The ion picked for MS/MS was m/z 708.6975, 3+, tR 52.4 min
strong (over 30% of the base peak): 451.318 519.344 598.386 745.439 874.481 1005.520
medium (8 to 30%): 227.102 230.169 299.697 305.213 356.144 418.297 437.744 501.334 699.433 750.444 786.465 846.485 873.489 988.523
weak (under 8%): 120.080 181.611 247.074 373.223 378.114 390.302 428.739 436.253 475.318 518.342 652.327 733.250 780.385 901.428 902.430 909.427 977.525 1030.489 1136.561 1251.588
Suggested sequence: [+304.2071]-LTPEEMMDSSTFK[+304.2071] (confidence 99%)
Error: -3.2 ppm; Explained intensity: 86%; Cleavages seen: 11 of 12; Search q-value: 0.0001; Protein match: Nipped-B-like protein (NIPBL, Q6KC79); Position in protein: 1188-1200
Peak labels: imm. F (120.080) | internal PE (227.102) | internal MD (247.074) | y2++ (299.697) | tag ion (305.213) | internal PEE (356.144) | internal MMD (378.114) | a1+ (390.302) | b1+ (418.297) | y5-NH3++ (428.739) | y1+ (451.318) | b2-H2O+ (501.334) | b2+ (519.344) | y2+ (598.386) | y3+ (699.433) | internal PEEMMD (733.250) | b4+ (745.439) | y4+ (786.465) | a5+ (846.485) | y5+ (873.489) | b5+ (874.481) | a6+ (977.525) | y6+ (988.523) | b6+ (1005.520) | b7+ (1136.561) | b8+ (1251.588)

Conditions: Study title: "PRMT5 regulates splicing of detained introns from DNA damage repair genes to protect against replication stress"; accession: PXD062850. The material is from Homo sapiens. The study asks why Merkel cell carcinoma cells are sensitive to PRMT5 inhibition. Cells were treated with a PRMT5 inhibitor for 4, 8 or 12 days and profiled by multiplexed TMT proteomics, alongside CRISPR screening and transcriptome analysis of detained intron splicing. Sample details: material: Merkel cell carcinoma cells. Digestion protease: trypsin. These are HCD spectra acquired on Orbitrap Eclipse.